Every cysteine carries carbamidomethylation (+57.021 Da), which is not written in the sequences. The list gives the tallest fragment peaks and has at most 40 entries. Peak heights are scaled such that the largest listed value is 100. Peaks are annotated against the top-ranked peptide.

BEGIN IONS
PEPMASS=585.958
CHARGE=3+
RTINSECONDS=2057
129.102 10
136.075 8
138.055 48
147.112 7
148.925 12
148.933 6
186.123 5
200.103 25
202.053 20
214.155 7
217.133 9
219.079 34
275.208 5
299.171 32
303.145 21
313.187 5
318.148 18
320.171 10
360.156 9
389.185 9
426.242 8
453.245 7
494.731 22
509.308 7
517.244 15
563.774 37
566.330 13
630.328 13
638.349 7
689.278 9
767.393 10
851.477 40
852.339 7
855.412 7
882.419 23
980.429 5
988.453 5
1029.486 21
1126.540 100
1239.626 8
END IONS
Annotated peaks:
- y_1, 147.112
- y_2, 275.208
- y_4, 509.308
- y_5, 638.349
- y_6, 767.393
- y_7, 882.419
- y_8, 1029.486
- y_9, 1126.540
- y_9^2, 563.774
- y_10, 1239.626
- b_2, 219.079
- b_3, 318.148
- b_4, 389.185
- b_5, 517.244
- b_6, 630.328
- y_1-H2O, 129.102
- b_5-CH4SO, 453.245
- b_6-CH4SO, 566.330
- int AQ, 200.103
- int VAQ, 299.171
- int AQI, 313.187
- int PFD, 360.156
- int PFDEEA, 689.278
- Y immonium, 136.075
Peptide candidates: {"AM(ox)VAQIPFDEEAYKK": "99%"}
Modified residues: oxidation on M2 | Chemical formula: C79H122N18O25S | Monoisotopic mass: 1754.8549 Da | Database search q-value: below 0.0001 | Observed mass: 1754.852 Da

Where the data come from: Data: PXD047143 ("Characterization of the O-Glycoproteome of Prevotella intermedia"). Sample origin: Prevotella intermedia ATCC 25611 = DSM 20706. Sample conditions: strain: ATCC 25611. Digestion: trypsin. Instrument for these spectra: Orbitrap Fusion Lumos.